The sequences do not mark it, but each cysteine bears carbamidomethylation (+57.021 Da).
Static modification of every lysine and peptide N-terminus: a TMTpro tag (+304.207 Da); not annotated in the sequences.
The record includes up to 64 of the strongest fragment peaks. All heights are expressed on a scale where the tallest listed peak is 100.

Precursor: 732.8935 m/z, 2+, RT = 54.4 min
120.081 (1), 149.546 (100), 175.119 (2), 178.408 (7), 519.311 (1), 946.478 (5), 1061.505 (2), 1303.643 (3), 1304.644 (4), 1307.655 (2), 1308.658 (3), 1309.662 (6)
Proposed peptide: VDYGSFAFVR
Reliability: 0.90
Alternatives: nothing close
Modifications: only the fixed ones | Formula: C63[13C]7H102N14[15N]2O18 | Calculated monoisotopic mass: 1463.7734 Da | Precursor mass error: -0.6 ppm | Cleavages seen: 3 of 9 | Protein match: Mitogen-activated protein kinase kinase kinase 4 (MAP3K4, Q9Y6R4) | Organism: Homo sapiens | Order not fixed by the main ion series: Y3-V9
Peak labels: 120.081 imm F, 175.119 y1, 519.311 b2, 946.478 y8, 1061.505 y9

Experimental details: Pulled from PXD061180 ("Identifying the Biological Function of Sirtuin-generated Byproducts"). The sample was obtained from Homo sapiens. The proteins underwent trypsin digestion. Precursors were fragmented using HCD; instrument: Orbitrap Fusion Lumos.